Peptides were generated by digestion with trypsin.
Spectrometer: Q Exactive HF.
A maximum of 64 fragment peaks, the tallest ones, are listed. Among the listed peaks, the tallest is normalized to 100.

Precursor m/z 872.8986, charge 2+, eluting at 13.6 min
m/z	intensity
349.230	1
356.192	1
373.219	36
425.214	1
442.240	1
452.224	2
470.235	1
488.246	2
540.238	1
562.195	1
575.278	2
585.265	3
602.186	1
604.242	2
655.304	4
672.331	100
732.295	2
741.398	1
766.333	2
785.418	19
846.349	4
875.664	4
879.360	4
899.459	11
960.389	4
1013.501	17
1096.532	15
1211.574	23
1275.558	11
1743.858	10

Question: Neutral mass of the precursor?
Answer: It is 1743.783 Da, since (m/z − 1.00728) × 2 gives that value.

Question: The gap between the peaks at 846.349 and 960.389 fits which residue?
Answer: Here the gap is 114.040, a match for asparagine (N) with its residue mass of 114.043.

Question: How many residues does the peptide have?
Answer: Peptide length = 18 residues.

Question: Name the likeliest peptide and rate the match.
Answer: LGGGGGADM[Oxidation]NNLPSDPTR
Probability correct: 99%

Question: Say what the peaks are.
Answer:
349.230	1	unassigned
356.192	1	y3-NH3+
373.219	36	y3+
425.214	1	unassigned
442.240	1	a7+
452.224	2	b7-H2O+
470.235	1	b7+
488.246	2	y4+
540.238	1	unassigned
562.195	1	unassigned
575.278	2	y5+
585.265	3	b8+
602.186	1	unassigned
604.242	2	unassigned
655.304	4	y6-NH3+
672.331	100	y6+
732.295	2	b9+
741.398	1	unassigned
766.333	2	unassigned
785.418	19	y7+
846.349	4	b10+
875.664	4	unassigned
879.360	4	unassigned
899.459	11	y8+
960.389	4	b11+
1013.501	17	y9+
1096.532	15	y10-CH4SO+
1211.574	23	unassigned
1275.558	11	y11+
1743.858	10	unassigned

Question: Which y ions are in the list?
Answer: y3, y4, y5, y6, y7, y8, y9 and y11.

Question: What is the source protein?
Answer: Uncharacterized protein (CHLRE_12g536800v5, A8IVH2), residues 225 to 242.